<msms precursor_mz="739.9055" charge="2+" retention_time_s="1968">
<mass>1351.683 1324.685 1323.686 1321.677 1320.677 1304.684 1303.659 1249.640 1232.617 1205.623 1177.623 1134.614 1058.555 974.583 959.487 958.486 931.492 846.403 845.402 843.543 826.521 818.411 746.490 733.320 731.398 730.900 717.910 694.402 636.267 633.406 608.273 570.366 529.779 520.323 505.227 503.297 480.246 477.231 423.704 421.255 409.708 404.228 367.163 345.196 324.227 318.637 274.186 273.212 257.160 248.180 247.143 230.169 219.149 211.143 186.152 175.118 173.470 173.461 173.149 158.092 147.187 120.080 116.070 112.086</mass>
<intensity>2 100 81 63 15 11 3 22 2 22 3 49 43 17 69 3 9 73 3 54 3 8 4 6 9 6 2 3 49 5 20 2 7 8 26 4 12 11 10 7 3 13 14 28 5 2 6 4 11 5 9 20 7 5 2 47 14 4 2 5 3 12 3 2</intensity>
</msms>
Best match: [+229.1629]-DC[+57.0215]MPLIVFVR (prob. 99%)
Mods: a TMT 6/10/11-plex tag on the N-terminus and carbamidomethylation on C2
Chemical formula: C64[13C]4H112N15[15N]O16S2
Monoisotopic mass: 1477.7988 Da
Precursor mass error: -1.6 ppm
Explained intensity: 64%
Bonds covered: 9 of 9
Fragment matches: 175.12 is y1, 274.19 is y2, 421.26 is y3, 520.32 is y4, 633.41 is y5, 746.49 is y6, 843.54 is y7, 974.58 is y8, 1134.61 is y9, 345.20 is b1, 505.23 is b2, 636.27 is b3, 733.32 is b4, 846.40 is b5, 959.49 is b6, 1058.56 is b7, 1205.62 is b8, 1304.68 is b9, 158.09 is y1-NH3, 257.16 is y2-NH3, 404.23 is y3-NH3, 503.30 is y4-NH3, 826.52 is y7-NH3, 477.23 is a2, 608.27 is a3, 818.41 is a5, 931.49 is a6, 1177.62 is a8, 730.90 is precursor-H2O(2+), 731.40 is precursor-NH3(2+), 211.14 is internal PL, 219.15 is internal VF-CO, 247.14 is internal VF, 324.23 is internal PLI, 570.37 is internal PLIVF, 112.09 is immonium R-NH3, 120.08 is immonium F, 230.17 is whole tag

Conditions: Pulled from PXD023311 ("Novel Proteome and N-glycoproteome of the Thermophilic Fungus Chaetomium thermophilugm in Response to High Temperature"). Sample source (organism): Thermochaetoides thermophila. Experimental condition: strain: CGMCC 3.17990; material: mycelium; medium: CCM medium; time: 3 days growth; temperature: 30, 50 and 55 °C mixed in one TMT set; fraction: 4. Digestion was done with trypsin. The mass spectrometer used was Q Exactive Plus, with HCD as the fragmentation method.